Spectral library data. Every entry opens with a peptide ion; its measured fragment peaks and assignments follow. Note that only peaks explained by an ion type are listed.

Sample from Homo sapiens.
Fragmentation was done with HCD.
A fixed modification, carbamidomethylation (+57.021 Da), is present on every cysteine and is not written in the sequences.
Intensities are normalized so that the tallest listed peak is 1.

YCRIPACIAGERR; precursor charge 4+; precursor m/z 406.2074
[
112.09: 0.08 (R-NH3 immonium)
133.04: 0.14 (C(cam) immonium)
136.08: 1.00 (Y immonium)
166.11: 0.22 (y2++)
175.12: 0.21 (y1+)
240.61: 0.14 (b3++)
294.66: 0.10 (y5++)
317.14: 0.06 (int(CR))
331.22: 0.08 (y2+)
351.21: 0.13 (y6++)
431.22: 0.34 (y7++)
433.57: 0.14 (y11+++)
466.74: 0.33 (y8++)
480.20: 0.28 (b3+)
486.92: 0.67 (y12+++)
500.26: 0.11 (y4-NH3+)
515.27: 0.51 (y9++)
565.29: 0.06 (a4+)
571.30: 0.18 (y5-NH3+)
571.81: 0.07 (y10++)
588.32: 0.11 (y5+)
593.29: 0.10 (b4+)
]
Chance of being right: 0.99

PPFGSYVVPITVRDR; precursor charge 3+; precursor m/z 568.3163
[
120.08: 0.34 (F immonium)
136.08: 0.13 (Y immonium)
175.12: 0.32 (y1+)
215.14: 0.04 (int(IT))
217.13: 0.45 (int(PF-CO))
245.13: 0.18 (int(PF))
292.13: 0.04 (int(FGS))
302.15: 0.04 (int(PFG))
389.18: 0.09 (int(PFGS))
407.19: 0.08 (int(GSYV))
420.24: 0.04 (y7-NH3++)
428.75: 0.36 (y7++)
478.29: 0.09 (y8++)
527.82: 0.11 (y9++)
535.96: 0.33 (y14+++)
609.35: 0.16 (y10++)
629.34: 0.09 (y5-NH3+)
649.30: 0.12 (b6+)
651.31: 0.04 (int(PFGSYV))
652.87: 0.15 (y11++)
681.38: 1.00 (y12++)
745.91: 0.04 (y13-H2O++)
748.37: 0.19 (b7+)
754.91: 0.85 (y13++)
764.91: 0.09 (b14++)
765.41: 0.10 (b14++ isotope)
803.44: 0.80 (y14++)
838.49: 0.13 (y7-H2O+)
839.48: 0.25 (y7-NH3+)
847.43: 0.12 (b8+)
856.50: 0.34 (y7+)
]
Chance of being right: 0.99

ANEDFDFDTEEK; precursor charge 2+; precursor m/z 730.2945
[
120.08: 0.59 (F immonium)
129.10: 0.34 (y1-H2O+)
130.09: 0.16 (y1-NH3+)
147.11: 0.20 (y1+)
169.06: 0.72 (b2-NH3+)
186.09: 1.00 (b2+)
226.08: 0.22 (int(NE-H2O))
235.11: 0.27 (int(DF-CO))
244.09: 0.19 (int(NE))
258.14: 0.41 (y2-H2O+)
263.10: 0.30 (int(DF))
276.15: 0.39 (y2+)
298.10: 0.56 (b3-NH3+)
315.13: 0.19 (b3+)
359.12: 0.16 (int(NED))
378.13: 0.14 (int(DFD))
387.19: 0.34 (y3-H2O+)
405.20: 0.08 (y3+)
413.13: 0.28 (b4-NH3+)
506.24: 0.71 (y4+)
621.27: 0.54 (y5+)
768.34: 0.83 (y6+)
883.36: 0.81 (y7+)
1030.43: 0.78 (y8+)
1145.47: 0.40 (y9+)
1274.50: 0.19 (y10+)
]
Chance of being right: 0.99

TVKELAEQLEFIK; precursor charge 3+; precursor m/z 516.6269
[
101.07: 0.26 (Q immonium)
102.06: 0.45 (E immonium)
120.08: 0.65 (F immonium)
129.10: 0.96 (y1-H2O+)
130.09: 0.30 (y1-NH3+)
147.11: 0.61 (y1+)
173.13: 1.00 (a2+)
201.12: 0.28 (b2+)
215.14: 0.17 (int(EL-CO))
243.13: 0.19 (int(EL))
260.20: 0.25 (y2+)
390.20: 0.16 (int(LEF))
407.26: 0.23 (y3+)
442.27: 0.20 (int(KELA))
536.31: 0.33 (y4+)
571.31: 0.14 (b10++)
571.34: 0.12 (b5+)
642.38: 0.18 (b6+)
649.39: 0.45 (y5+)
760.42: 0.20 (y6-NH3+)
777.45: 0.17 (y6+)
]
Chance of being right: 0.99

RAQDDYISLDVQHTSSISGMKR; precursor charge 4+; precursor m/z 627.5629
[
136.08: 0.32 (Y immonium)
173.13: 0.14 (int(IS-CO))
175.12: 0.15 (y1+)
201.12: 0.08 (int(IS))
316.15: 0.15 (int(SLD))
356.20: 0.05 (b3+)
471.23: 0.07 (b4+)
491.28: 0.06 (y4+)
543.28: 0.07 (y10-H2O++)
552.28: 0.14 (y10++)
578.31: 0.24 (y5+)
586.26: 0.92 (b5+)
607.81: 0.17 (y11-NH3++)
665.85: 0.14 (y12++)
714.35: 0.07 (y13-H2O++)
723.36: 0.20 (y13++)
723.86: 0.20 (y13++ isotope)
749.32: 1.00 (b6+)
779.90: 0.06 (y14++)
814.41: 0.15 (y15-H2O++)
823.42: 0.38 (y15++)
862.41: 0.05 (b7+)
865.45: 0.22 (y8+)
949.44: 0.07 (b8+)
966.50: 0.19 (y9+)
1103.55: 0.18 (y10+)
]
Chance of being right: 0.99